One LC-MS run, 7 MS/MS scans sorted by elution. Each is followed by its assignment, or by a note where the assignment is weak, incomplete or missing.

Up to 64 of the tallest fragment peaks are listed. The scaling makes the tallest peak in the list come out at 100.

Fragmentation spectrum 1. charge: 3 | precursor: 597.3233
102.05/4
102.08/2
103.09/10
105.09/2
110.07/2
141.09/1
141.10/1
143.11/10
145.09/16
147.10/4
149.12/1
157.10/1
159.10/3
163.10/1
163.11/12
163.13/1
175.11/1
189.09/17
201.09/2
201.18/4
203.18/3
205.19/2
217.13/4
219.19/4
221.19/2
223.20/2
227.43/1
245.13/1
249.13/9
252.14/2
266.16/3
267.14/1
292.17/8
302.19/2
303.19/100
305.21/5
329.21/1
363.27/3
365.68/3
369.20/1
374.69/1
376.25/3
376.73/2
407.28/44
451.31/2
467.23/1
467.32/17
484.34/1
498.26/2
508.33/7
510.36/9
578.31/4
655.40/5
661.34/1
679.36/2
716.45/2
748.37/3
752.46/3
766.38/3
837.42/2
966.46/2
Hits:
1. [+304.2054]-ASDTSAEAPFGK[+304.2054] picked at isotope +1: good, 90%
Observed mass: 1788.948 Da (M+1 peak)
Order not shown by the fragments: S2-D3
Marked peaks: 451.31 = y_1; 508.33 = y_2; 655.40 = y_3; 752.46 = y_4; 376.73 = y_4++; 376.25 = b_1; 578.31 = b_3; 679.36 = b_4; 766.38 = b_5; 837.42 = b_6; 966.46 = b_7; 661.34 = b_4-H2O; 748.37 = b_5-H2O; 102.05 = imm. E; 305.21 = tag ion

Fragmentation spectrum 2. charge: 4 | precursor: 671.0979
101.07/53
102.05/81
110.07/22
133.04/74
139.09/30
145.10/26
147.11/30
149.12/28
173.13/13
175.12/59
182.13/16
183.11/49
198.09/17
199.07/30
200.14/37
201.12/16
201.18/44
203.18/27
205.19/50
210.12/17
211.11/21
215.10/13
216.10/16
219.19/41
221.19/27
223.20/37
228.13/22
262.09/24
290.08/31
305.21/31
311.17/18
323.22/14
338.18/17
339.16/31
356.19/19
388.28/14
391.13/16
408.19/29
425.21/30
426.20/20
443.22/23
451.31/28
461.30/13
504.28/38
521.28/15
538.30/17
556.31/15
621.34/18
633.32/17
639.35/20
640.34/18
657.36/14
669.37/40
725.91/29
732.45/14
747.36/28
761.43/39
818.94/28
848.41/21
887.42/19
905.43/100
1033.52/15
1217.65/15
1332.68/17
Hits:
1. QVQSLTC[+57.0215]EVDALK[+304.2054]GTNESLER: firm, 99%
From protein: Vimentin (VIM, A0A8C2RX05)
Observed mass: 2680.362 Da
Order not shown by the fragments: Q1-V2, C7-V9, S18-E20
Marked peaks: 175.12 = y_1; 504.28 = y_4; 633.32 = y_5; 747.36 = y_6; 848.41 = y_7; 905.43 = y_8; 669.37 = y_9++; 725.91 = y_10++; 761.43 = y_11++; 818.94 = y_12++; 228.13 = b_2; 356.19 = b_3; 443.22 = b_4; 556.31 = b_5; 657.36 = b_6; 887.42 = y_8-H2O; 210.12 = b_2-H2O; 211.11 = b_2-NH3; 338.18 = b_3-H2O; 339.16 = b_3-NH3; 425.21 = b_4-H2O; 426.20 = b_4-NH3; 538.30 = b_5-H2O; 639.35 = b_6-H2O; 101.07 = a_1; 200.14 = a_2; 173.13 = internal SL-CO; 183.11 = internal SL-H2O; 198.09 = internal QS-H2O; 201.12 = internal SL; 215.10 = internal VD; 216.10 = internal QS; 262.09 = internal TC[+57.0215]; 290.08 = internal C[+57.0215]E; 391.13 = internal TC[+57.0215]E; 102.05 = imm. E; 133.04 = imm. C(cam)

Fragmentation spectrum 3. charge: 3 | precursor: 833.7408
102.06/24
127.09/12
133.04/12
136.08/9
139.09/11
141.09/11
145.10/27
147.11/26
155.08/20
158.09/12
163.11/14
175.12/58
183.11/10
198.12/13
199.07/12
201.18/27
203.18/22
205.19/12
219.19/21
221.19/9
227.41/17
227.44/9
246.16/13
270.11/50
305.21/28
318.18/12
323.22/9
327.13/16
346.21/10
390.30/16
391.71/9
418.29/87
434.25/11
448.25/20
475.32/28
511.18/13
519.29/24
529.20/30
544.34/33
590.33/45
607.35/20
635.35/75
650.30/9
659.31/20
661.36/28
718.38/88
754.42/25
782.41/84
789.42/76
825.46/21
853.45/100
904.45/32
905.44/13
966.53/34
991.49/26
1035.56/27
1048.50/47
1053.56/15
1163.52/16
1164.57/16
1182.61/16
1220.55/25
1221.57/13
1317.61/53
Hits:
1. [+304.2054]-IGC[+57.0215]FALSEPGN[+0.9840]GSDAGAAATTAR: good, 90%
Observed mass: 2498.201 Da
Order not shown by the fragments: none
Marked peaks: 175.12 = y_1; 246.16 = y_2; 448.25 = y_4; 519.29 = y_5; 590.33 = y_6; 661.36 = y_7; 718.38 = y_8; 789.42 = y_9; 904.45 = y_10; 991.49 = y_11; 1048.50 = y_12; 1163.52 = y_13; 1220.55 = y_14; 1317.61 = y_15; 659.31 = y_15++; 418.29 = b_1; 475.32 = b_2; 635.35 = b_3; 782.41 = b_4; 853.45 = b_5; 966.53 = b_6; 1053.56 = b_7; 1182.61 = b_8; 158.09 = y_1-NH3; 650.30 = y_15-H2O++; 1035.56 = b_7-H2O; 390.30 = a_1; 607.35 = a_3; 754.42 = a_4; 825.46 = a_5; 127.09 = internal PG-CO; 155.08 = internal PG; 270.11 = internal PGN[+0.9840]; 327.13 = internal PGN[+0.9840]G; 102.06 = imm. E; 133.04 = imm. C(cam)

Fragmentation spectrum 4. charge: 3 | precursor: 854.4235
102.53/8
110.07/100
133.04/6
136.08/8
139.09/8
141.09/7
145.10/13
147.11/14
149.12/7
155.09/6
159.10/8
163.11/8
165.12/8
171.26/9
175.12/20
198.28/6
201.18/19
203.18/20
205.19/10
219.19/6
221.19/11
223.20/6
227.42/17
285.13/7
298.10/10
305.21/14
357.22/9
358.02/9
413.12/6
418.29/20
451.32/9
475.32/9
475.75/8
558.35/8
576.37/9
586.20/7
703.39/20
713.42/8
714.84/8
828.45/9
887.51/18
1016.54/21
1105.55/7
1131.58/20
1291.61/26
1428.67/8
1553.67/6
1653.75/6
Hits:
1. [+304.2054]-IGTHN[+0.9840]GTFHC[+57.0215]DEALAC[+57.0215]ALLR: good, 85%
Observed mass: 2560.249 Da
Order not shown by the fragments: G6-F8, A13-L14, A15-L19
Marked peaks: 175.12 = y_1; 703.39 = y_6; 887.51 = y_8; 1016.54 = y_9; 1131.58 = y_10; 1291.61 = y_11; 1428.67 = y_12; 714.84 = y_12++; 418.29 = b_1; 475.32 = b_2; 576.37 = b_3; 713.42 = b_4; 357.22 = b_4++; 828.45 = b_5; 558.35 = b_3-H2O; 285.13 = internal FH; 298.10 = internal HC[+57.0215]; 413.12 = internal HC[+57.0215]D; 110.07 = imm. H; 133.04 = imm. C(cam)

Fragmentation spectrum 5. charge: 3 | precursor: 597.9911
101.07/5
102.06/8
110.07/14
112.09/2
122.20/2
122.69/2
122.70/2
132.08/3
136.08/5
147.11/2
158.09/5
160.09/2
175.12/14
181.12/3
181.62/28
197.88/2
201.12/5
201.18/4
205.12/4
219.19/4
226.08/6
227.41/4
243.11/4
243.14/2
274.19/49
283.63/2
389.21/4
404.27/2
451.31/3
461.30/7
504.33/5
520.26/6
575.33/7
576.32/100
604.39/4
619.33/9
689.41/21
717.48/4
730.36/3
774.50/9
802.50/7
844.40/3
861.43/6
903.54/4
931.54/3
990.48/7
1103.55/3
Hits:
1. [+304.2054]-VD[+57.0215]ILENQVMDVR: tentative, 45%
2. [+304.2054]-VD[+57.0215]LLENQVMDVR: speculative, 15%
Mass alone cannot separate the I and L versions.
Observed mass: 1790.951 Da
Marked peaks (first sequence): 175.12 = y_1; 274.19 = y_2; 389.21 = y_3; 520.26 = y_4; 619.33 = y_5; 861.43 = y_7; 990.48 = y_8; 1103.55 = y_9; 576.32 = b_2; 689.41 = b_3; 802.50 = b_4; 931.54 = b_5; 158.09 = y_1-NH3; 730.36 = y_6-NH3; 844.40 = y_7-NH3; 774.50 = a_4; 903.54 = a_5; 243.11 = internal NQ; 243.14 = internal LE; 101.07 = imm. Q; 102.06 = imm. E; 112.09 = imm. R-NH3

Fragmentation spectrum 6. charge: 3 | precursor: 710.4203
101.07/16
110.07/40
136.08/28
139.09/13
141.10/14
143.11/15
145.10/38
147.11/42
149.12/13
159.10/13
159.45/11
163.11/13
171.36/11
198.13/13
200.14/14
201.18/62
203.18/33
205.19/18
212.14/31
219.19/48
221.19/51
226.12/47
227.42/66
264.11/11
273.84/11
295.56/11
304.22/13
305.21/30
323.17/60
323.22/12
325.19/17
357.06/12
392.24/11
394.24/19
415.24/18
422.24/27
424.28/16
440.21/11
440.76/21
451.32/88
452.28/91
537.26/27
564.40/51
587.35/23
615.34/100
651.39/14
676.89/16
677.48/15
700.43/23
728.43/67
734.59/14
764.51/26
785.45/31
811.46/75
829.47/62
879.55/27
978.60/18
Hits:
1. [+304.2054]-FYLTPPQVN[+0.9840]SILK[+304.2054]: good, 90%
From protein: [Pyruvate dehydrogenase [acetyl-transferring]]-phosphatase 1, mitochondrial (PDP1, A0A452FH12)
Observed mass: 2128.239 Da
Order not shown by the fragments: P5-Q7
Marked peaks: 451.32 = y_1; 564.40 = y_2; 677.48 = y_3; 764.51 = y_4; 879.55 = y_5; 978.60 = y_6; 452.28 = b_1; 615.34 = b_2; 728.43 = b_3; 829.47 = b_4; 811.46 = b_4-H2O; 424.28 = a_1; 587.35 = a_2; 700.43 = a_3; 226.12 = internal PQ; 440.21 = internal PQVN[+0.9840]; 537.26 = internal PPQVN[+0.9840]; 101.07 = imm. Q; 136.08 = imm. Y; 305.21 = tag ion

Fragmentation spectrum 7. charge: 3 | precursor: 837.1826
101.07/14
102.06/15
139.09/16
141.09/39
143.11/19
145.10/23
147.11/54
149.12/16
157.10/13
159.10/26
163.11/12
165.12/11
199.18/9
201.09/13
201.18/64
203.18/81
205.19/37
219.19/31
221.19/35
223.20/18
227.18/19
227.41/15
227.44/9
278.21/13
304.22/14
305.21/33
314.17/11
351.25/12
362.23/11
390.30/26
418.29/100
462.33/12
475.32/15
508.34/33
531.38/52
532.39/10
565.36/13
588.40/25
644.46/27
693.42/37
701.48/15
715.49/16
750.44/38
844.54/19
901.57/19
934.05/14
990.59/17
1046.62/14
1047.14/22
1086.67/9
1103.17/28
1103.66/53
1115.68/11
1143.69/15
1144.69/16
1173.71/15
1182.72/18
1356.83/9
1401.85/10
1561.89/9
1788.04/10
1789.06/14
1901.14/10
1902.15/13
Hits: no peptide assigned
Observed mass: 2508.526 Da

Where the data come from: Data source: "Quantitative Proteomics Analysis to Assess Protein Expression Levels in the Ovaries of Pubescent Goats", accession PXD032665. Sample origin: Capra hircus. The study compares ovarian protein abundance between prepubertal and pubertal goats of an indigenous breed to find proteins linked to puberty onset. Left ovaries from three prepubertal and three pubertal goats were labelled with iTRAQ, pooled and analysed together by LC-MS/MS. Experimental condition: strain: Anhui white goat; material: ovary; itraq mix: prepubertal and pubertal ovaries. Digestion of the proteins employed trypsin. Acquired on Q Exactive HF.